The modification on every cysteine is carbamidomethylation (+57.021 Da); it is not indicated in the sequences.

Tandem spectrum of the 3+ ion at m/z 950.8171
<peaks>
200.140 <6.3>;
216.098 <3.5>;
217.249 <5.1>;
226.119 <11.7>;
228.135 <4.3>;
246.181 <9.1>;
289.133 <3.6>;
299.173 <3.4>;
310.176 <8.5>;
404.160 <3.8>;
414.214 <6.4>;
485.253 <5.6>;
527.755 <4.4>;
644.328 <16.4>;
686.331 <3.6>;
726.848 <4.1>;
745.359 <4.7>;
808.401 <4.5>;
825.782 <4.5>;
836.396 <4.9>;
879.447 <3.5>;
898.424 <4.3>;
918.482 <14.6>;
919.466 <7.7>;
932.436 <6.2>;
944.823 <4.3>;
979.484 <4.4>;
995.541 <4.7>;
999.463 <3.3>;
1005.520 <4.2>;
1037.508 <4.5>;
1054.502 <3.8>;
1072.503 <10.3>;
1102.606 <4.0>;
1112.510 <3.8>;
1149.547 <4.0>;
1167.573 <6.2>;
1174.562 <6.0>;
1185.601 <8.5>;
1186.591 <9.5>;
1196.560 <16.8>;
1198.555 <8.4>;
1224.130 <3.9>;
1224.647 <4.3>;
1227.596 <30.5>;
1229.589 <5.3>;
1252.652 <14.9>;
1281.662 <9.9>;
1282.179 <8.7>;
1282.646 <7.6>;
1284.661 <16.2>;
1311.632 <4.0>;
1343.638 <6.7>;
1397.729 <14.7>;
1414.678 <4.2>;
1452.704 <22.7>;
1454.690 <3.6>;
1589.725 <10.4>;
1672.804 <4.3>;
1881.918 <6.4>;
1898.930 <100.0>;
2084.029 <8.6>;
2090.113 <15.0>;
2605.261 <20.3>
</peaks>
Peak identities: 246.181 = y2, 289.133 = b2, 404.160 = b3, 745.359 = b12^2+, 944.823 = precursor-H2O^3+, 979.484 = y8, 1112.510 = b9, 1224.130 = y20^2+, 1229.589 = b20-H2O^2+, 1281.662 = y21^2+, 1343.638 = b22-H2O^2+, 2084.029 = b17, 2090.113 = y17, 2605.261 = b21
ID: CKDDELTHLYTLILRPDQTYEVK, 0.90
Formula: C126H200N32O41S; Theoretical neutral mass: 2849.4269 Da; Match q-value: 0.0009; Species: Danio rerio; Observed mass: 2849.429 Da; Order not shown by the fragments: C1-K2, D4-L6, T7-L9, Y10-L12, I13-R15, P16-D17, Q18-E21, V22-K23
Probably mixed in: PHMITLDYTLVLPQPEGAQTPPDTSK (3+, m/z 950.48): 644.328 = y6, 808.401 = b7, 1185.601 = b10, 1284.661 = b11, 1452.704 = y14

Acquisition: Organism of origin: Danio rerio. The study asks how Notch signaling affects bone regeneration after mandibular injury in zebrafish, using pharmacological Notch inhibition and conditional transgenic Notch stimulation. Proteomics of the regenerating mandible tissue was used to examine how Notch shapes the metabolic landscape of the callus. Experimental condition: material: regenerating mandible tissue. Proteolysis was carried out with trypsin. Data were collected on Q Exactive HF. Processing: isotope clusters collapsed and converted to charge 1; other peaks left as measured.